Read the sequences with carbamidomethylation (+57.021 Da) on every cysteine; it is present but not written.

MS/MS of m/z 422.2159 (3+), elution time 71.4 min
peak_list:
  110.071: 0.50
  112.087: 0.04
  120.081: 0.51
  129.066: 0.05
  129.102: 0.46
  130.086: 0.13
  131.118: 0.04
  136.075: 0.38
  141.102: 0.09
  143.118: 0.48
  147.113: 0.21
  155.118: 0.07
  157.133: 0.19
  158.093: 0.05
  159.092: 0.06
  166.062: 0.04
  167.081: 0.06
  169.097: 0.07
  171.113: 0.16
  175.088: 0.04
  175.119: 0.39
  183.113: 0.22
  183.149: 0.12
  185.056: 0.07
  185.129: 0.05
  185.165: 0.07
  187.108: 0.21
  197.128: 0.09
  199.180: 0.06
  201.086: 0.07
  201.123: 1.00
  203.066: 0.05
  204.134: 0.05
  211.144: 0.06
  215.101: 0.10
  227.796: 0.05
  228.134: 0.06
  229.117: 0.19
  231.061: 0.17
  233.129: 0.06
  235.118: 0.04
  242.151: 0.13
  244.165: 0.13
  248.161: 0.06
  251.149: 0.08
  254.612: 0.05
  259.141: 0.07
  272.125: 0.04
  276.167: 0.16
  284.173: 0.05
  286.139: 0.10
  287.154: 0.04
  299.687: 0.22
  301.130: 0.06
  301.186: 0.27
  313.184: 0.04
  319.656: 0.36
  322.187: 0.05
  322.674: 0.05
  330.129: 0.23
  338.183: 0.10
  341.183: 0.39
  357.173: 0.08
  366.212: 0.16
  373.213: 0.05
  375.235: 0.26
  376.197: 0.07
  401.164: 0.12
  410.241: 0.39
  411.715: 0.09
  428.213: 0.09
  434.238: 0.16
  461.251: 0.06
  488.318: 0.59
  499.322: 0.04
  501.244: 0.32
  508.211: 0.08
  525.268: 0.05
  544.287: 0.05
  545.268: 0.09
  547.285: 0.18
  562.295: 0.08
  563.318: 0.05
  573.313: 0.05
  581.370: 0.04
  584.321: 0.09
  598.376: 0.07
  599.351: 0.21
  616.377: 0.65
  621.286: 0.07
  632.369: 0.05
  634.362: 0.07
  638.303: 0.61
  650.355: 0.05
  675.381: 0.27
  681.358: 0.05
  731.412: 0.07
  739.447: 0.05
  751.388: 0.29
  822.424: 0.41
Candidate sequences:
#1 LDDVAIHYYR: 99%
Calculated monoisotopic mass: 1263.6248 Da | Bonds covered: 8 of 9 | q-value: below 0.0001 | Measured neutral mass: 1263.626 Da
What each peak is: 110.071 [immonium H], 112.087 [immonium R-NH3], 136.075 [immonium Y], 158.093 [y1-NH3], 175.119 [y1], 201.123 [a2], 229.117 [b2], 286.139 [DVA internal], 319.656 [y4(2+)], 322.187 [AIH internal], 330.129 [DDV internal], 338.183 [y2], 376.197 [y5(2+)], 401.164 [DDVA internal], 411.715 [y6(2+)], 461.251 [y7(2+)], 501.244 [y3], 638.303 [y4], 751.388 [y5], 822.424 [y6]

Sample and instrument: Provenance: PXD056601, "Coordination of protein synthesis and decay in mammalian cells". Species of origin: Mus musculus. Protein digestion was performed with trypsin. These are HCD spectra acquired on Orbitrap Exploris 480.